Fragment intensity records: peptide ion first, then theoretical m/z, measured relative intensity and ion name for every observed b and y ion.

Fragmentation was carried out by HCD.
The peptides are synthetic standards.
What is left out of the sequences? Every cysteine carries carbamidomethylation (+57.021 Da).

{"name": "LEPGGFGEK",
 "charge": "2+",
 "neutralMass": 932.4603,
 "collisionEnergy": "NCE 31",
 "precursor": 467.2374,
 "masses": [147.113, 243.134, 333.177, 346.174, 480.245, 537.267, 594.288, 691.341, 820.384],
 "heights": [5, 25, 7, 82, 3, 9, 32, 100, 1],
 "ion": ["y1", "b2", "y3", "y7^2", "y4", "y5", "y6", "y7", "y8"]}

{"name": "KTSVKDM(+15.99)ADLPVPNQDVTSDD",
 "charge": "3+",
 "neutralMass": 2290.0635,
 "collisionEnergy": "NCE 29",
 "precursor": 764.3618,
 "masses": [134.045, 230.150, 249.072, 336.104, 416.250, 437.151, 439.226, 496.740, 544.345, 553.282, 601.808, 651.342, 699.869, 756.890, 779.305, 806.408, 820.919, 877.445, 878.433, 927.967, 978.491, 990.401, 992.472, 1105.556, 1186.522, 1301.677],
 "heights": [11, 6, 38, 23, 10, 23, 6, 13, 3, 28, 44, 100, 3, 4, 3, 3, 4, 4, 24, 13, 4, 55, 10, 18, 4, 15],
 "ion": ["y1", "b2", "y2", "y3", "b4", "y4", "b8^2", "b9^2", "b5", "b10^2", "b11^2", "b12^2", "b13^2", "b14^2", "y7", "b7", "b15^2", "b8", "b16^2", "b17^2", "b18^2", "y9", "b9", "b10", "y11", "b12"]}

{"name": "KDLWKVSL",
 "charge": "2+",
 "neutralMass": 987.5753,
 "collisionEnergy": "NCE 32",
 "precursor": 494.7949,
 "masses": [132.102, 219.134, 244.129, 318.202, 357.213, 385.732, 429.248, 446.297, 543.293, 632.377, 671.388, 745.461, 770.456, 857.488, 860.488],
 "heights": [34, 100, 25, 5, 16, 12, 13, 36, 35, 25, 27, 12, 22, 4, 18],
 "ion": ["y1", "y2", "b2", "y3", "b3", "b6^2", "b7^2", "y4", "b4", "y5", "b5", "y6", "b6", "b7", "y7"]}

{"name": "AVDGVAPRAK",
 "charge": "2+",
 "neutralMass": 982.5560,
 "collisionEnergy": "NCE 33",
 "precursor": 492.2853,
 "masses": [147.113, 171.113, 286.140, 343.161, 407.233, 471.304, 542.341, 641.409, 698.431, 813.458],
 "heights": [29, 38, 8, 13, 10, 32, 71, 12, 51, 100],
 "ion": ["y1", "b2", "b3", "b4", "y8^2", "y4", "y5", "y6", "y7", "y8"]}

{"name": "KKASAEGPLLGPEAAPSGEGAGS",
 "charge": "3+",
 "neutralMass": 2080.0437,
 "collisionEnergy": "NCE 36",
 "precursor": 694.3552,
 "masses": [106.050, 129.102, 163.071, 234.108, 257.197, 291.130, 385.214, 441.756, 477.194, 486.303, 498.298, 526.809, 575.335, 615.346, 639.856, 661.279, 672.367, 675.375, 710.893, 759.420, 802.936, 831.446, 882.504, 895.968, 924.479, 959.997, 995.588, 1052.610, 1420.779],
 "heights": [65, 53, 100, 6, 6, 9, 13, 22, 5, 10, 17, 13, 5, 15, 21, 29, 28, 51, 83, 6, 17, 27, 47, 6, 29, 8, 44, 22, 12],
 "ion": ["y1", "b2^2", "y2", "y3", "b2", "y4", "b8^2", "b9^2", "y6", "b5", "b10^2", "b11^2", "b12^2", "b6", "b13^2", "y8", "b7", "b14^2", "b15^2", "b16^2", "b17^2", "b18^2", "b9", "b19^2", "b20^2", "b21^2", "b10", "b11", "b15"]}

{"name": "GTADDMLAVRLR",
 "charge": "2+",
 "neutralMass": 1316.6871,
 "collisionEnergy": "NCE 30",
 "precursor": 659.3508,
 "masses": [159.076, 175.119, 288.203, 345.140, 364.250, 429.771, 444.304, 460.167, 487.284, 543.373, 544.798, 580.316, 614.410, 630.840, 704.292, 727.494, 858.534, 973.561, 1030.499, 1143.583],
 "heights": [6, 17, 6, 1, 2, 100, 2, 5, 72, 2, 6, 12, 9, 2, 2, 6, 2, 2, 7, 10],
 "ion": ["b2", "y1", "y2", "b4", "y6^2", "y7^2", "y3", "b5", "y8^2", "y4", "y9^2", "y10^2", "y5", "y11^2", "b7", "y6", "y7", "y8", "b10", "b11"]}

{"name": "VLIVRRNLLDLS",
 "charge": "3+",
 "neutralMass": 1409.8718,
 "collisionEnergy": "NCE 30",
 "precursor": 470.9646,
 "masses": [106.050, 213.160, 539.366, 596.880, 599.867, 653.422, 656.409],
 "heights": [12, 4, 1, 100, 18, 10, 10],
 "ion": ["y1", "b2", "b9^2", "b10^2", "y10^2", "b11^2", "y11^2"]}

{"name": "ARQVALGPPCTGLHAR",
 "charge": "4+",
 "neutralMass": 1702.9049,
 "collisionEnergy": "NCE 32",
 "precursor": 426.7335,
 "masses": [175.119, 192.111, 228.146, 246.156, 263.658, 277.164, 304.489, 336.840, 348.711, 356.204, 383.215, 407.703, 455.272, 456.229, 496.299, 504.756, 525.779, 526.310, 533.267, 553.320, 589.809, 639.394, 654.368, 696.415, 814.399, 911.452],
 "heights": [15, 4, 12, 9, 5, 1, 4, 24, 2, 29, 15, 12, 48, 84, 3, 90, 3, 100, 18, 23, 2, 14, 40, 36, 40, 82],
 "ion": ["y1", "y3^2", "b2", "y2", "b5^2", "y5^2", "y8^3", "y9^3", "b7^2", "b3", "y3", "y7^2", "b4", "y8^2", "y4", "y9^2", "b10^2", "b5", "y10^2", "y5", "y11^2", "b6", "y6", "b7", "y7", "y8"]}

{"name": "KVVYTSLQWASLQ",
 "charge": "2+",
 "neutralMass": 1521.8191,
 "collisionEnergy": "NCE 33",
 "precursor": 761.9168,
 "masses": [147.076, 228.171, 260.160, 327.239, 347.193, 418.230, 460.266, 490.302, 553.306, 588.824, 591.350, 604.309, 632.340, 678.382, 791.466, 919.525, 1105.604, 1176.641, 1263.673],
 "heights": [100, 7, 33, 26, 6, 2, 4, 15, 19, 6, 12, 4, 9, 13, 24, 88, 14, 13, 14],
 "ion": ["y1", "b2", "y2", "b3", "y3", "y4", "b8^2", "b4", "b9^2", "b10^2", "b5", "y5", "b11^2", "b6", "b7", "b8", "b9", "b10", "b11"]}

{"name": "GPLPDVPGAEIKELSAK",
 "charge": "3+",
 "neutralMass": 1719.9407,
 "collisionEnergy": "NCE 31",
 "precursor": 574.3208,
 "masses": [147.113, 155.081, 218.150, 268.166, 305.182, 394.747, 418.266, 523.298, 547.309, 571.824, 621.359, 675.404, 678.872, 727.398, 783.940, 788.488, 917.530, 988.567, 1045.589, 1142.642, 1241.710, 1356.737],
 "heights": [3, 71, 2, 16, 3, 2, 2, 3, 2, 66, 26, 4, 6, 100, 10, 3, 3, 1, 6, 55, 2, 1],
 "ion": ["y1", "b2", "y2", "b3", "y3", "y7^2", "y4", "y10^2", "y5", "y11^2", "y12^2", "y6", "y13^2", "y14^2", "y15^2", "y7", "y8", "y9", "y10", "y11", "y12", "y13"]}

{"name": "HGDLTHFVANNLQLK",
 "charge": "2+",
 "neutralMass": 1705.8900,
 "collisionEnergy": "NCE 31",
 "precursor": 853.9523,
 "masses": [147.113, 195.088, 260.197, 310.115, 388.255, 404.690, 423.199, 454.225, 489.743, 501.340, 524.246, 546.765, 592.333, 603.786, 615.382, 660.328, 661.305, 724.357, 729.425, 756.912, 780.900, 785.423, 800.462, 808.374, 899.531, 907.442, 978.479, 1046.599, 1092.522, 1183.658, 1206.565, 1284.706, 1319.649, 1447.708, 1560.792, 1569.838],
 "heights": [24, 29, 42, 48, 25, 18, 33, 13, 17, 14, 33, 22, 7, 100, 8, 78, 41, 40, 18, 14, 13, 24, 30, 43, 39, 48, 21, 39, 14, 35, 20, 16, 23, 17, 6, 8],
 "ion": ["y1", "b2", "y2", "b3", "y3", "b7^2", "b4", "b8^2", "b9^2", "y4", "b5", "b10^2", "y10^2", "b11^2", "y5", "b12^2", "b6", "b13^2", "y6", "y13^2", "b14^2", "y14^2", "y7", "b7", "y8", "b8", "b9", "y9", "b10", "y10", "b11", "y11", "b12", "b13", "b14", "y14"]}

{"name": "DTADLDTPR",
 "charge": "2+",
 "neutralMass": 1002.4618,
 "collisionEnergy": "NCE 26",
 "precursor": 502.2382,
 "masses": [175.119, 217.082, 272.172, 288.119, 301.169, 373.219, 394.201, 403.146, 444.725, 488.246, 516.230, 601.330, 631.257, 716.357, 732.305, 787.394],
 "heights": [2, 48, 13, 7, 3, 27, 4, 24, 3, 63, 7, 50, 2, 86, 2, 100],
 "ion": ["y1", "b2", "y2", "b3", "y5^2", "y3", "y7^2", "b4", "y8^2", "y4", "b5", "y5", "b6", "y6", "b7", "y7"]}